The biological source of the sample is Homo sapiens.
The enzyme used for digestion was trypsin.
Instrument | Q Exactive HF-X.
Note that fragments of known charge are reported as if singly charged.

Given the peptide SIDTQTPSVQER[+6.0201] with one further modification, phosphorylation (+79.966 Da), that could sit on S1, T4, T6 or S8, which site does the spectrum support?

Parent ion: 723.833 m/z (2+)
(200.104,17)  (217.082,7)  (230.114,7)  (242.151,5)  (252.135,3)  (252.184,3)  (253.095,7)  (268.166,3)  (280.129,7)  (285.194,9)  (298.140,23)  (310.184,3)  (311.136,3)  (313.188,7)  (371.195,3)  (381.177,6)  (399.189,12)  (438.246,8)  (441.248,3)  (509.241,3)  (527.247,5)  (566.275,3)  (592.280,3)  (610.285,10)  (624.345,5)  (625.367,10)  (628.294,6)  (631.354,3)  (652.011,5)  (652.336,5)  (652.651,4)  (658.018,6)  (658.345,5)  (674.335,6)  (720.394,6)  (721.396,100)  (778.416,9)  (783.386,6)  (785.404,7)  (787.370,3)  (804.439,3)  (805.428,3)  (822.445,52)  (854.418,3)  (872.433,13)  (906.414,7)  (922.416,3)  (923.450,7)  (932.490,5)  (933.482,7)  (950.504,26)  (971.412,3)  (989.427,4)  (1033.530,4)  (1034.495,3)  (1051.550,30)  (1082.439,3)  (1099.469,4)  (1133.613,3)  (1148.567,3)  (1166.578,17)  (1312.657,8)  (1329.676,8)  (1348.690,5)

S1 fits y(9) at 1051.550 and y(10) at 1166.578; the alternative, T4, fails to. Ion(s) y(7) at 822.445, y(8) at 950.504 and y(9) at 1051.550: match for S1, no match for T6. The observation of y(6) at 721.396, y(7) at 822.445 and y(9) at 1051.550 is consistent with S1 and inconsistent with S8. The modification lies on S1, hence S[+79.9663]IDTQTPSVQER[+6.0201].

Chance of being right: 0.99
What each peak is: int DT at 217.082, int TQ at 230.114, a(2) at 253.095, b(3)-H3PO4 at 298.140, y(2) at 310.184, b(4)-H3PO4 at 399.189, y(3) at 438.246, b(5)-H3PO4 at 527.247, y(5) at 624.345, b(6)-H3PO4 at 628.294, y(6) at 721.396, y(7)-H2O at 804.439, y(7) at 822.445, y(8)-H2O at 932.490, y(8)-NH3 at 933.482, y(8) at 950.504, y(9) at 1051.550, y(10)-H2O at 1148.567, y(10) at 1166.578